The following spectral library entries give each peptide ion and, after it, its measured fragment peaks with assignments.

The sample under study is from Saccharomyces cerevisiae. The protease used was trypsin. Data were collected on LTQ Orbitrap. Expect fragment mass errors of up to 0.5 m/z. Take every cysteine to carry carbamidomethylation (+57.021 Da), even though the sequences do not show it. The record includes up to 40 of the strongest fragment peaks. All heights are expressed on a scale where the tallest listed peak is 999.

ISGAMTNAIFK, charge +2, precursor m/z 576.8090
294.3 80 y2
329.2 66 b4
446.4 140
451.3 58
458.7 220
459.7 79
460.3 101 b5 or y4-H2O
467.8 73 y9-H2O^2
488.1 209
494.0 73
507.9 999
510.5 54
522.6 92
533.5 68
534.4 191
540.6 95
546.6 58
553.8 92
555.0 119
557.8 307
558.4 283
559.3 100
562.3 66
564.3 110
565.8 88
567.1 365
568.0 544 p-H2O^2
592.4 89 y5
635.4 155
690.3 90
691.8 213
693.5 282 y6
765.5 301
801.1 78
824.4 288 y7
859.5 76 b9
891.4 58
901.4 158
952.5 411 y9
1039.4 132 y10
Estimated probability: 99%